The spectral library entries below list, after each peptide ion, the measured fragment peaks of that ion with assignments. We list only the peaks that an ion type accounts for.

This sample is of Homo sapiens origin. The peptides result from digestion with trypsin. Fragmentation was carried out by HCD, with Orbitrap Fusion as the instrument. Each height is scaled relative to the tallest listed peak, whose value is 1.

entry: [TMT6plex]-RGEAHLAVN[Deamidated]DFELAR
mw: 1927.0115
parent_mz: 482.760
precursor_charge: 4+
 m/z (Th)        RA assignment
-----------------------------
  102.055      0.02     imm E
  110.071      0.07     imm H
  120.081      0.20     imm F
  175.119      0.11        y1
  229.130      0.04    y2-NH3
  231.061      0.02 int N[Deamidated]D
  246.156      0.07        y2
  249.123      0.03 int FE-CO
  260.815      0.05      b5^3
  277.118      0.03    int FE
  298.510      0.05      b6^3
  322.189      0.08      b4^2
  359.240      0.21        y3
  382.206      0.04  b5-NH3^2
  390.719      1.00      b5^2
  447.262      0.37      b6^2
  470.272      0.04    y4-H2O
  488.283      0.21        y4
  532.315      0.07      b8^2
  589.828      0.04      b9^2
  635.352      0.24        y5
  643.373      0.04        b4
  647.342      0.17     b10^2
  750.379      0.12        y6
  780.434      0.07        b5
  847.396      0.03    y7-H2O
  848.384      0.04    y7-NH3
  865.407      0.26        y7
  964.472      0.07        y8
END
Estimated confidence: 99%

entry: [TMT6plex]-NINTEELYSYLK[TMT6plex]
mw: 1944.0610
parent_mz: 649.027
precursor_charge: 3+
 m/z (Th)        RA assignment
-----------------------------
  102.055      0.12     imm E
  136.076      0.58     imm Y
  223.108      0.09 int YS-CO
  230.170      0.18 whole tag
  251.102      0.06    int YS
  344.215      0.05        b1
  376.275      0.65        y1
  457.297      0.07        b2
  489.359      0.56        y2
  571.338      0.11        b3
  652.423      0.32        y3
  672.388      0.16        b4
  739.455      0.54        y4
  801.430      0.30        b5
  884.513      0.05    y5-H2O
  902.522      0.23        y5
  930.473      1.00        b6
 1015.559      0.05        a7
 1043.556      0.38        b7
 1206.621      0.04        b8
 1275.641      0.12    b9-H2O
END
Estimated confidence: 99%

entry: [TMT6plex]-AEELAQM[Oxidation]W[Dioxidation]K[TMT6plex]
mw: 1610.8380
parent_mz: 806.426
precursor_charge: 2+
 m/z (Th)        RA assignment
-----------------------------
  230.170      0.09 whole tag
  273.212      0.03        a1
  301.207      0.02        b1
  376.276      0.03        y1
  430.250      0.03        b2
  531.298      0.01        a3
  559.292      0.06        b3
  577.318      0.04    y2-NH3
  594.344      0.02        y2
  644.383      0.01        a4
  672.377      0.05        b4
  677.382      0.03  y3-CH4SO
  743.415      0.05        b5
  774.427      1.00 prec-CH4SO^2
  797.419      0.02 prec-H2O^2
  843.479      0.02        a6
  871.472      0.04        b6
  876.480      0.04  y5-CH4SO
  940.476      0.02        y5
  954.512      0.01  b7-CH4SO
  989.562      0.03  y6-CH4SO
 1247.648      0.02  y8-CH4SO
END
Estimated confidence: 90%